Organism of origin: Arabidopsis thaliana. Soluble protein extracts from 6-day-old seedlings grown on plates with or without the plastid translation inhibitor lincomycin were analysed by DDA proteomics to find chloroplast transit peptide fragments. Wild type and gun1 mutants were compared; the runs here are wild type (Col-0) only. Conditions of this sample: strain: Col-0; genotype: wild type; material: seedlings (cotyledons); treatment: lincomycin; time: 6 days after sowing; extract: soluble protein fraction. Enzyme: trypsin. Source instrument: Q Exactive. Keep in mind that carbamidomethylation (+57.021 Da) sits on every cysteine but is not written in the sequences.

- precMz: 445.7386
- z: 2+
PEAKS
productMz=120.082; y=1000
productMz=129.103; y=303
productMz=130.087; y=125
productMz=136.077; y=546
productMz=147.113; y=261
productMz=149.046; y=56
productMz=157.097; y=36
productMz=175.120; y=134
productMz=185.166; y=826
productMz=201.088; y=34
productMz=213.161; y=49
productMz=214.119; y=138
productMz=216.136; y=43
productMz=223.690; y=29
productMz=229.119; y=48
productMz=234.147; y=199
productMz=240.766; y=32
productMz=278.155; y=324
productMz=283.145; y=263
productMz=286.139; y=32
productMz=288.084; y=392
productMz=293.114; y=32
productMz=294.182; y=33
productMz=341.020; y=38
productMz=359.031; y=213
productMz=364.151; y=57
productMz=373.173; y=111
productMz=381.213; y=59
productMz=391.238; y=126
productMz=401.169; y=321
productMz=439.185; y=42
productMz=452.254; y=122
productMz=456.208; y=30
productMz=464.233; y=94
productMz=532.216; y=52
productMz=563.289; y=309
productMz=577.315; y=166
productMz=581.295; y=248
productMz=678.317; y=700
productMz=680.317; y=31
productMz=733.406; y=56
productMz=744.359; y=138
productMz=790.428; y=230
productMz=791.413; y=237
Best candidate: VIDGDLMK - 99%
Mods: none
Elemental formula: C38H67N9O13S
Theoretical neutral mass: 889.4579 Da
Precursor mass error: +5.3 ppm
Explained intensity: 47%
Cleavages seen: 5 of 7
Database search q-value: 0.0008
Measured neutral mass: 889.463 Da
Order not shown by the fragments: V1-I2, G4-D5
Peak assignments:
ion	m/z
y1	147.113
y2	278.155
y3	391.238
y5	563.289
y6	678.317
b2	213.161
b7	744.359
y1-H2O	129.103
y1-NH3	130.087
a2	185.166
int(IDG)	286.139
int(DGD)	288.084
int(IDGD)	401.169